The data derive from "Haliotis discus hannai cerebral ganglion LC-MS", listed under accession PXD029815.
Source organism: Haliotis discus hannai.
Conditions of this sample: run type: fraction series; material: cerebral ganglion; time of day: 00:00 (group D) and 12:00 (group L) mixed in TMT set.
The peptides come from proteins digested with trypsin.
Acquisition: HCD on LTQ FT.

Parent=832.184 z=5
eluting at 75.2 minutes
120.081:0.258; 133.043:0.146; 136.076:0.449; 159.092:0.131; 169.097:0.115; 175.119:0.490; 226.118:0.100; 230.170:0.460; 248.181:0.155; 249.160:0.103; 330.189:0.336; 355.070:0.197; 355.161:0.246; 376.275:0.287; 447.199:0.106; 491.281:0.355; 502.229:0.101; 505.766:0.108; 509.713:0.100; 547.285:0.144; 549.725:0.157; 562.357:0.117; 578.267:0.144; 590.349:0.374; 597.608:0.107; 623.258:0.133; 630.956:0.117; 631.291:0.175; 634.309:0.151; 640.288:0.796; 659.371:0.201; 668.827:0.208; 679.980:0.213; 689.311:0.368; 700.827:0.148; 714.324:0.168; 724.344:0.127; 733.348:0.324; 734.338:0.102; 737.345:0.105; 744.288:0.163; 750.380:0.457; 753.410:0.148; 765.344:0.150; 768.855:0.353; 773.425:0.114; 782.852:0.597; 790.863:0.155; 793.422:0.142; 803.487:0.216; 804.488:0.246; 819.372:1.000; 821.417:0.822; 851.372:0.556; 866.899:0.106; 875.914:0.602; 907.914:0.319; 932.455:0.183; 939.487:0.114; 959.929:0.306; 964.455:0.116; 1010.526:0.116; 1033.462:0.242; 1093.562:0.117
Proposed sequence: [TMT6plex]-FNVC[Carbamidomethyl]APPHDC[Carbamidomethyl]HPAGEFYLLGDENEMAWAYDRVF 85%
PTMs: a TMT 6/10/11-plex tag on the N-terminus, carbamidomethylation on C4 and carbamidomethylation on C10
Backbone bonds with an ion: 10 of 32
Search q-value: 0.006
Precursor neutral mass: 4155.884 Da
Explained peaks: b2 (491.281), b3 (590.349), b4 (750.380), b5 (821.417), b9++ (634.309), b10++ (714.324), b11++ (782.852), b13++ (866.899), b13+++ (578.267), b15++ (959.929), b15+++ (640.288), b16++ (1033.462), b16+++ (689.311), b4-NH3 (733.348), a3 (562.357), a5 (793.422), int(PAG) (226.118), int(PAGE) (355.161), int(PPHD) (447.199), int(PAGEF) (502.229), int(PPHDC[Carbamidomethyl]H) (744.288), Imm-F (120.081), Imm-C(cam) (133.043), Imm-Y (136.076), Imm-W (159.092), whole tag (230.170)